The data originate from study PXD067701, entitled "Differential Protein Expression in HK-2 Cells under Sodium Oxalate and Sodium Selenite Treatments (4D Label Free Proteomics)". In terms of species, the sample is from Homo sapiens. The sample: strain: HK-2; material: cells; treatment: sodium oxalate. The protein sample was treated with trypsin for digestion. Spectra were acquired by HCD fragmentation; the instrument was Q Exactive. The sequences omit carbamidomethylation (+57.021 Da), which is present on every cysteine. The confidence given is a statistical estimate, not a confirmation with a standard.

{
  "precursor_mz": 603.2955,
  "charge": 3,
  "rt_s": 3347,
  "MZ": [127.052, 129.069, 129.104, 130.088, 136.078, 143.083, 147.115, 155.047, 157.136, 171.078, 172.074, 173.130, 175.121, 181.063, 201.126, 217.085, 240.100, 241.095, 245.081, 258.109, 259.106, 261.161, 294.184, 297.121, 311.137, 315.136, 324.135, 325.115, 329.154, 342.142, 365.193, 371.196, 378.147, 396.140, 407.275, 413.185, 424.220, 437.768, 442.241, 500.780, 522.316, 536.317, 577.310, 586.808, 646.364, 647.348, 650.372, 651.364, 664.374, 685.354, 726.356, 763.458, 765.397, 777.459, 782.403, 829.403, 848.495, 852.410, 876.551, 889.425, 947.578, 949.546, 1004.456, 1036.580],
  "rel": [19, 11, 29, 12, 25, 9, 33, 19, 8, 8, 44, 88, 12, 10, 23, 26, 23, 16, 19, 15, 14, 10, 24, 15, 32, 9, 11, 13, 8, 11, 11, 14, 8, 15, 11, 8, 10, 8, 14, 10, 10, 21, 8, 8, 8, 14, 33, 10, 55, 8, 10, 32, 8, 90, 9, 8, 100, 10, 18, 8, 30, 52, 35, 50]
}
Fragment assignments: 147.12 [y1] | 261.16 [y2] | 765.40 [y6] | 852.41 [y7] | 782.40 [y13++] | 245.08 [b2] | 129.10 [y1-H2O] | 130.09 [y1-NH3] | 413.19 [b7-H2O++] | 217.09 [a2]
Top candidate: DEFVTHNLSFDEINK
Confidence: tentative
Close rivals: -
Neutral mass: 1806.865 Da